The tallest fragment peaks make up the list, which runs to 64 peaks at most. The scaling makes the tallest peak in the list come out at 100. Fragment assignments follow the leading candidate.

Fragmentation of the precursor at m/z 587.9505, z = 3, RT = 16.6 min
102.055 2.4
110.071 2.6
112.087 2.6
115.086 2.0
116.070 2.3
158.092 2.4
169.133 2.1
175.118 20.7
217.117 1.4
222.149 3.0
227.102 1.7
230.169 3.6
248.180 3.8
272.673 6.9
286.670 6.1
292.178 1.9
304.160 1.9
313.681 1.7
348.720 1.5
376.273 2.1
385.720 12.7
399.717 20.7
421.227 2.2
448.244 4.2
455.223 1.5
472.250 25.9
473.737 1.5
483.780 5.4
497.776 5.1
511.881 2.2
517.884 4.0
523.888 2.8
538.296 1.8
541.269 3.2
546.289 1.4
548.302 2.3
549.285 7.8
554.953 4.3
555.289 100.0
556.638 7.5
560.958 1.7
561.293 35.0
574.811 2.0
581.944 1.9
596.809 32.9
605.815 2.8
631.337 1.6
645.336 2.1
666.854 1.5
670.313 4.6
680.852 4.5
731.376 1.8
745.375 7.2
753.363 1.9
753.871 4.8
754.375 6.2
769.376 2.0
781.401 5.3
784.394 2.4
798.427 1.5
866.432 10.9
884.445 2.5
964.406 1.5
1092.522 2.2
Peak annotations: y1 (175.118), y2 (304.160), y4 (472.250), y8 (964.406), b2++ (222.149), b3++ (286.670), b5 (798.427), b5++ (399.717), b6++ (448.244), b7++ (497.776), y1-NH3 (158.092), y4-NH3 (455.223), y5-H3PO4 (541.269), y6-H3PO4 (670.313), y7-H3PO4 (769.376), y8-H3PO4 (866.432), y10-H3PO4 (1092.522), b5-NH3 (781.401), b9-H3PO4++ (596.809), b10-H3PO4++ (645.336), b11-H3PO4++ (680.852), b12-H3PO4++ (745.375), precursor-H3PO4+++ (555.289), precursor-H2O+++ (581.944), int(EP) (227.102), imm E (102.055), imm R-NH3 (112.087), intact tag (230.169)
Candidate: (tmt)-GREPEPVES(ph)PAER [0.99]
Chemical formula: C68[13C]4H118N20[15N]O28P
Precursor error: -0.0 ppm
Bonds covered: 8 of 12
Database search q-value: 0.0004
Protein: Protein CASC3 (casc3, Q1ECZ4)
Residues: 39-51
Protein's organism: Danio rerio

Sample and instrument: Origin (species): Danio rerio. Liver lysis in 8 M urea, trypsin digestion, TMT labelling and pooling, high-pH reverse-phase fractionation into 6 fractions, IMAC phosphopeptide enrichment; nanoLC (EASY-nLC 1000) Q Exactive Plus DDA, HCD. Experimental condition: material: liver; extract: IMAC phosphopeptide enrichment; tmt mix: wild type and elovl6 knockout livers. The proteins had been digested by trypsin. Data were collected with HCD fragmentation on Q Exactive Plus.